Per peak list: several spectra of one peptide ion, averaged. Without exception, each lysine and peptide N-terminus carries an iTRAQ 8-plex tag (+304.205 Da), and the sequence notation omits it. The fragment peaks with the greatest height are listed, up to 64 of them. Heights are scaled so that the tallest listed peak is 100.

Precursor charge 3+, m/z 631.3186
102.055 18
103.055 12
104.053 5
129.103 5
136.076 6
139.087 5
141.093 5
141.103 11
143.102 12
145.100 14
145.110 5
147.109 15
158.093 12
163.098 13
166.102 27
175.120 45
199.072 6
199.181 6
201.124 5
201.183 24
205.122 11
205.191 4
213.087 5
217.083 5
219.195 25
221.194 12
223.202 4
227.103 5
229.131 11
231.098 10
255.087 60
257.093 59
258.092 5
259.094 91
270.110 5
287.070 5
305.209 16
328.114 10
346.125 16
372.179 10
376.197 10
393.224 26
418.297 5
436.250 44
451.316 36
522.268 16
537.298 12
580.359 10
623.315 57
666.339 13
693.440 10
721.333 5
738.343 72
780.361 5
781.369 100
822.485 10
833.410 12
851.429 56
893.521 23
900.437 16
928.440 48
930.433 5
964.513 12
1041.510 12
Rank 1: MTEDFLLDTEFAR, 99%
Modifications: only the fixed ones | Elemental formula: C77[13C]7H130N19[15N]O27S | Monoisotopic mass: 1890.9340 Da | Bonds covered: 11 of 12 | Protein match: Uronate isomerase (uxaC, P0A8G3) | Stretches of unproven order: F11-A12
Identified fragments:
102.055 18 immonium E
103.055 12 n/a
104.053 5 immonium M
129.103 5 n/a
136.076 6 n/a
139.087 5 n/a
141.093 5 n/a
141.103 11 n/a
143.102 12 n/a
145.100 14 n/a
145.110 5 n/a
147.109 15 n/a
158.093 12 y1-NH3+
163.098 13 n/a
166.102 27 n/a
175.120 45 y1+
199.072 6 int DT-H2O
199.181 6 n/a
201.124 5 n/a
201.183 24 n/a
205.122 11 n/a
205.191 4 n/a
213.087 5 int TE-H2O
217.083 5 int DT
219.195 25 n/a
221.194 12 n/a
223.202 4 n/a
227.103 5 n/a
229.131 11 y2-NH3+
231.098 10 int TE
255.087 60 n/a
257.093 59 n/a
258.092 5 n/a
259.094 91 n/a
270.110 5 n/a
287.070 5 n/a
305.209 16 cleaved tag
328.114 10 int TED-H2O
346.125 16 int TED
372.179 10 n/a
376.197 10 y3-NH3+
393.224 26 y3+
418.297 5 n/a
436.250 44 b1+
451.316 36 n/a
522.268 16 y4+
537.298 12 b2+
580.359 10 n/a
623.315 57 y5+
666.339 13 b3+
693.440 10 n/a
721.333 5 n/a
738.343 72 y6+
780.361 5 n/a
781.369 100 b4+
822.485 10 n/a
833.410 12 y7-H2O+
851.429 56 y7+
893.521 23 n/a
900.437 16 a5+
928.440 48 b5+
930.433 5 n/a
964.513 12 y8+
1041.510 12 b6+

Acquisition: Sample from Escherichia coli. How were the ions fragmented? By HCD.